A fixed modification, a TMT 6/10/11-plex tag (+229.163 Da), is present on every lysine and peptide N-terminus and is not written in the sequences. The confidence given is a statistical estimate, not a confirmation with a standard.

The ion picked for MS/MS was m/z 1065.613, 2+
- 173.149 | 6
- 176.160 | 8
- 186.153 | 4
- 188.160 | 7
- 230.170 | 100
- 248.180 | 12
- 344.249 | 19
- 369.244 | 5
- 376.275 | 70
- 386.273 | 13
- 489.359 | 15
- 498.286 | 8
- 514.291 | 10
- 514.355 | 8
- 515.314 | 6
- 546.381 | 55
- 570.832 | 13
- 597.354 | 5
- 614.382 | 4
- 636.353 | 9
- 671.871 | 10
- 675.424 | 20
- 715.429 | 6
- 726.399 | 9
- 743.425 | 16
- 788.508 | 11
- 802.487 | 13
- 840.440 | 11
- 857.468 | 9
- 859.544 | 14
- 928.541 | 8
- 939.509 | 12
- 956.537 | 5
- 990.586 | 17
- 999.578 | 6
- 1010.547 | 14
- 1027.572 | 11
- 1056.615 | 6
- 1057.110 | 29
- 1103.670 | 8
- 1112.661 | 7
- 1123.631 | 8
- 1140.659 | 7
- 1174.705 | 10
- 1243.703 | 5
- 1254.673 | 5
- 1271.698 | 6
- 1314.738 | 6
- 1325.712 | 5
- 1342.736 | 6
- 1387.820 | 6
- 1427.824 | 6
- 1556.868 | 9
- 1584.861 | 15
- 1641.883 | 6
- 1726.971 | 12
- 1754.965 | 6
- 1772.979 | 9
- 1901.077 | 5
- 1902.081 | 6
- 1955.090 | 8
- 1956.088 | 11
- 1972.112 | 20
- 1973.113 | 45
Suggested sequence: REVENVAIMALEGLK
Certainty: 99%
Elemental formula: C88[13C]8H166N22[15N]2O27S; Backbone bonds with an ion: 14 of 14; Organism: Equus caballus; Order not fixed by the main ion series: none
Fragment annotation: {"intact tag": 230.170, "y(1)": 376.275, "b(1)": 386.273, "y(2)": 489.359, "b(2)-17": 498.286, "b(7)^2+": 514.291, "b(2)": 515.314, "y(3)": 546.381, "b(8)^2+": 570.832, "b(3)-17": 597.354, "b(3)": 614.382, "b(9)^2+": 636.353, "b(10)^2+": 671.871, "y(4)": 675.424, "a(4)": 715.429, "b(4)-17": 726.399, "b(4)": 743.425, "y(5)": 788.508, "b(5)-17": 840.440, "b(5)": 857.468, "y(6)": 859.544, "a(6)": 928.541, "b(6)-17": 939.509, "b(6)": 956.537, "y(7)": 990.586, "a(7)": 999.578, "b(7)-17": 1010.547, "b(7)": 1027.572, "parent-18^2+": 1056.615, "parent-17^2+": 1057.110, "y(8)": 1103.670, "a(8)": 1112.661, "b(8)-17": 1123.631, "b(8)": 1140.659, "y(9)": 1174.705, "a(9)": 1243.703, "b(9)-17": 1254.673, "b(9)": 1271.698, "a(10)": 1314.738, "b(10)-17": 1325.712, "b(10)": 1342.736, "y(11)": 1387.820, "a(12)": 1556.868, "b(12)": 1584.861, "b(13)": 1641.883, "y(14)-18": 1726.971, "b(14)": 1754.965}

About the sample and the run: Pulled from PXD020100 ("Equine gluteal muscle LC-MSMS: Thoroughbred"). Organism: Equus caballus. Recorded for this sample: strain: Thoroughbred; material: gluteus medius muscle; mixed groups: 5 RER-susceptible and 5 control horses in one TMT11 multiplex. Protease for the digest: trypsin. Instrument = Q Exactive HF.